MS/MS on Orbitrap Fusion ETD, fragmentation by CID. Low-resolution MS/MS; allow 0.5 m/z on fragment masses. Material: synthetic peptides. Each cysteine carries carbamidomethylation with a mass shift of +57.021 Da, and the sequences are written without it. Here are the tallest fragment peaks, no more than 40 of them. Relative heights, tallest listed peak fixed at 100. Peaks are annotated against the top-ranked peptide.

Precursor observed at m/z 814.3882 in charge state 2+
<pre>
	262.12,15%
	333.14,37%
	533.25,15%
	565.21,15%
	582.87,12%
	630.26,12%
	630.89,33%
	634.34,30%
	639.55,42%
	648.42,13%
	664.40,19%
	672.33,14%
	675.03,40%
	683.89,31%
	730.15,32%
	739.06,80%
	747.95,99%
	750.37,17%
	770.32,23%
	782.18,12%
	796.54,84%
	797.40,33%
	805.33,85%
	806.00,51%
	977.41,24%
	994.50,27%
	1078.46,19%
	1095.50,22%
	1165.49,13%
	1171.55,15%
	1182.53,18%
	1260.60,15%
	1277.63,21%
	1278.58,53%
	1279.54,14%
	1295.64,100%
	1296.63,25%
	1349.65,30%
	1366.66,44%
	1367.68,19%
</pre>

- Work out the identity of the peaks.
  1295.64 b12, 747.95 b14^2, 805.33 p-H2O^2, 1278.58 b12-NH3, 1366.66 b13, 333.14 y3, 683.89 b13^2, 634.34 y6 or b6-NH3, 1349.65 b13-NH3, 994.50 b9, 1296.63 b12 M+1, 977.41 y9, 1095.50 b10, 1277.63 b12-H2O, 1078.46 b10-NH3, 1182.53 b11, 750.37 y14^2, 262.12 y2, 533.25 y5, 1171.55 y11, 1279.54 b12-NH3 M+1, 648.42 b12^2, 1165.49 b11-NH3

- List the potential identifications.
  QNTLGHNTQTSIAQD [very high]

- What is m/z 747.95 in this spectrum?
  The signal at m/z 747.95 corresponds to b14^2, namely the first 14 residues (QNTLGHNTQTSIAQ), charge 2+.

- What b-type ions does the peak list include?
  b9, b10, b11, b12, b13 and b14.